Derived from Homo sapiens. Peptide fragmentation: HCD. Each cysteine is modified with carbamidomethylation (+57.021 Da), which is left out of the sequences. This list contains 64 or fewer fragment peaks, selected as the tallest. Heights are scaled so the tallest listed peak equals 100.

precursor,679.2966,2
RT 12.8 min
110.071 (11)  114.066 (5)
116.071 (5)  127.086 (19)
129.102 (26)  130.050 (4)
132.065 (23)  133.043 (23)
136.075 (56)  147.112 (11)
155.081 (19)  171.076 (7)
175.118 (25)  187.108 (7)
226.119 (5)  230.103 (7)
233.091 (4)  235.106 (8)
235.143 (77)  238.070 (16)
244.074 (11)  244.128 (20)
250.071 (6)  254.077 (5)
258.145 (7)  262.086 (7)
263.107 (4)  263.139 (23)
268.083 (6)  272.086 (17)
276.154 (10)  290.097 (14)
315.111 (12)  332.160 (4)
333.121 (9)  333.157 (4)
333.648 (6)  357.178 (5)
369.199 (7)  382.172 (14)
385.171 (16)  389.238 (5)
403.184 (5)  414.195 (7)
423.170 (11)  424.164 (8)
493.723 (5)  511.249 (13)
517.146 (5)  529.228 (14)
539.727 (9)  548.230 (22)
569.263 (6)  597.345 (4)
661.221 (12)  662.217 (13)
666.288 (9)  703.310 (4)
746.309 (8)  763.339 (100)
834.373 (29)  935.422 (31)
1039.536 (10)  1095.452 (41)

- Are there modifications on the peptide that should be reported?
  Modifications to report: none.

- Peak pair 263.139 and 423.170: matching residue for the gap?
  The match is cysteine (C) with carbamidomethylation: gap 160.031, residue mass 160.031.

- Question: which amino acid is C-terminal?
  Arginine, written R.

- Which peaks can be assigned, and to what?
  110.07	imm H
133.04	imm C(cam)
136.08	imm Y
175.12	y1
235.14	a2
244.07	internal CT-H2O
262.09	internal CT
263.14	b2
315.11	internal CTA-H2O
333.12	internal CTA
333.65	y5++
369.20	y3
382.17	y6++
423.17	b3
529.23	y4
548.23	y9++
666.29	y5
746.31	y6-NH3
763.34	y6
834.37	y7
935.42	y8
1095.45	y9

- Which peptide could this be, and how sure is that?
  1) YVCTAPHCGHR	99%

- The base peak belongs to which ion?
  For m/z 763.339, the assignment is y6: the last 6 residues (PHCGHR), charge 1+.

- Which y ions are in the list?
  y1, y3, y4, y5, y6, y7, y8 and y9.